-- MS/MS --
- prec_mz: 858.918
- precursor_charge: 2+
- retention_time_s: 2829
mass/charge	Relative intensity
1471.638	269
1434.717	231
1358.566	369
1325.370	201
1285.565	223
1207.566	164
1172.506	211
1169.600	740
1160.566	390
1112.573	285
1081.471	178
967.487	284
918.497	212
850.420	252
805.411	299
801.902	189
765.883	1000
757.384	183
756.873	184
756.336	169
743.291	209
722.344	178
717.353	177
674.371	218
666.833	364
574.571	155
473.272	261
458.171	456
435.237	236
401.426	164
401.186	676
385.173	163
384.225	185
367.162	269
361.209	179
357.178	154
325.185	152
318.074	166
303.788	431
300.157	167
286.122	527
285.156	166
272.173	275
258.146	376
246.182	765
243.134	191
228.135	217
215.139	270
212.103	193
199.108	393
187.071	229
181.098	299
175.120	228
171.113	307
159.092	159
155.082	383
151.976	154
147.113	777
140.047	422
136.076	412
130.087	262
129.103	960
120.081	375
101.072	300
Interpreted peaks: y(1) = 147.11, y(2) = 246.18, y(6) = 674.37, y(7) = 805.41, y(8) = 918.50, y(10) = 1112.57, y(11) = 1169.60, y(12)++ = 666.83, y(13)++ = 717.35, y(14)++ = 765.88, b(2) = 187.07, b(4) = 385.17, b(11) = 1172.51, b(13) = 1358.57, b(14) = 1471.64, y(1)-H2O = 129.10, y(1)-NH3 = 130.09, y(14)-H2O++ = 756.87, b(4)-H2O = 367.16, a(4) = 357.18, internal-DAI = 300.16, imm Y = 136.08
Candidates, best first: {"DAPTYGGHLMEDAIVK": 0.99}
PTMs: none; Formula: C75H117N19O25S; Theoretical neutral mass: 1715.8189 Da; Matched intensity: 43%; Bonds covered: 12 of 15; Observed mass: 1715.821 Da; Order not shown by the fragments: D1-A2, G7-H8, D12-A13

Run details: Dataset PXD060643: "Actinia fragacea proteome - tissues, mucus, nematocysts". In terms of species, the sample is from Actinia fragacea. Sample details: extract: SDT buffer protein extract, trypsin digest. Digested with trypsin. The instrument was Q Exactive HF, and the fragmentation method was HCD.